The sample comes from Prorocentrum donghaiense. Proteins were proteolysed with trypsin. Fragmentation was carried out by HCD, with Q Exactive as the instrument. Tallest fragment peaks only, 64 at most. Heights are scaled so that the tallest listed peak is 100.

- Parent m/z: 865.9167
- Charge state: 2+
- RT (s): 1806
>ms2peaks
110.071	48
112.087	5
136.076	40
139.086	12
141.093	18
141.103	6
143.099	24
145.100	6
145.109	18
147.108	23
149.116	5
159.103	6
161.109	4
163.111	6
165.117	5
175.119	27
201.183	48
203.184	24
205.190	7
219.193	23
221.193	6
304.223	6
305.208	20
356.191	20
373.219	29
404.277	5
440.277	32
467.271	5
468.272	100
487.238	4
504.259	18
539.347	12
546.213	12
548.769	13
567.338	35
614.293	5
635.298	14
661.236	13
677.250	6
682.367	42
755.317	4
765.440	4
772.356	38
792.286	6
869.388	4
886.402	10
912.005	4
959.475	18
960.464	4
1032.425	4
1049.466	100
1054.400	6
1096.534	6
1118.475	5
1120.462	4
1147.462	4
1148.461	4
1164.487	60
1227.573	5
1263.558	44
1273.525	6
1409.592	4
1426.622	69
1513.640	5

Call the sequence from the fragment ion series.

The 2+ precursor ion, m/z 865.9167, has neutral mass 1729.819 Da.

y ladder (C-terminus first), start = water + proton (19.018):
y1 175.119: +156.101 = R
y3 373.219: +198.100 = a gap that may be P + T (this step gives no order)
y4 504.259: +131.040 = M
y5 635.298: +131.039 = M
y6 772.356: +137.058 = H
y7 886.402: +114.046 = N
y8 1049.466: +163.064 = Y
y9 1164.487: +115.021 = maybe D
y10 1263.558: +99.071 = V
MH+ minus the last y ion: 467.27 = Y with the terminal +304.21

b-ion ladder, read starting at the N-terminus, from a single proton (1.007):
b1 468.272: +467.265 = Y with the terminal +304.21
b2 567.338: +99.066 = V
b3 682.367: +115.029 = maybe D
b5 959.475: +277.108 = a gap that may be N + Y (this step gives no order)
b6 1096.534: +137.059 = H
b7 1227.573: +131.039 = M

That gives [+304.2054]-YV(115.029 Da)YNHMM(198.100 Da)R; these steps do not settle the rest.

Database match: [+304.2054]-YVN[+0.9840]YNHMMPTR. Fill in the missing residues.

115.029 = N[+0.9840] (calculated 115.027)
198.100 = PT (calculated 198.100)
Total: 1729.822 Da calculated, 1729.819 Da from the precursor.

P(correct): 99%
Peaks accounted for: y1 175.119 | y3 373.219 | y4 504.259 | y5 635.298 | y6 772.356 | y7 886.402 | y8 1049.466 | y9 1164.487 | y10 1263.558 | b1 468.272 | b2 567.338 | b3 682.367 | b5 959.475 | b6 1096.534 | b6^2 548.769 | b7 1227.573 | b7^2 614.293 | y3-NH3 356.191 | y8-NH3 1032.425 | y9-NH3 1147.462 | a1 440.277 | a2 539.347 | internal YNHM 546.213 | immonium H 110.071 | immonium R-NH3 112.087 | immonium Y 136.076 | y9-NH3 isotope 1148.461